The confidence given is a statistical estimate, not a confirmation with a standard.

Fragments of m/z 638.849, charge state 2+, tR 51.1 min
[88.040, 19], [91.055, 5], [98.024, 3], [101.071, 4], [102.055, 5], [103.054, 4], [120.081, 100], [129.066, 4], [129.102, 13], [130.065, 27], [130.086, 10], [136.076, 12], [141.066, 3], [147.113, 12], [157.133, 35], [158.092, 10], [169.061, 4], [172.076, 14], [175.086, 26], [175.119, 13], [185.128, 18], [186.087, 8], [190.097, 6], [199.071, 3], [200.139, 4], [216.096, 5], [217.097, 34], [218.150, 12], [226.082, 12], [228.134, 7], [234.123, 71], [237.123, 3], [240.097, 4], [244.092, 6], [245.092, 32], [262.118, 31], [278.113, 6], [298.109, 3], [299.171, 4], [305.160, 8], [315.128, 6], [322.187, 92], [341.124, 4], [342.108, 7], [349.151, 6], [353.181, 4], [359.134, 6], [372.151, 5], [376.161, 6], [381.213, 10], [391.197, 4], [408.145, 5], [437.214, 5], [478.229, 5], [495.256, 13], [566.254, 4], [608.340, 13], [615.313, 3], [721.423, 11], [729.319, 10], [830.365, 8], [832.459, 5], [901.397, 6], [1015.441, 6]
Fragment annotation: 147.113: y1 +K; 218.150: y2 +A; 381.213: y3 +Y; 495.256: y4 +N; 608.340: y5 +L; 721.423: y6 +L; 185.128: b2 +LA; 299.171: b3 +N; 129.102: y1-18; 130.086: y1-17; 200.139: y2-18; 478.229: y4-17; 832.459: y7-17; 157.133: a2; 101.071: Q immonium; 102.055: E immonium; 136.076: Y immonium
Best match: LANEQLLNYAK, probability 99%
Calculated monoisotopic mass: 1275.6823 Da
Bonds covered: 8 of 10
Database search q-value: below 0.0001
Order not fixed by the main ion series: L1-A2, E4-Q5
Probably co-isolated: NFNATYEDFR [z=2] - 175.119: y1; 262.118: b2; 322.187: y2; 376.161: b3; 437.214: y3; 566.254: y4; 729.319: y5; 830.365: y6; 1015.441: y8

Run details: The biological source of the sample is Priestia megaterium NBRC 15308 = ATCC 14581. Digestion was done with trypsin. The spectra were recorded on Q Exactive.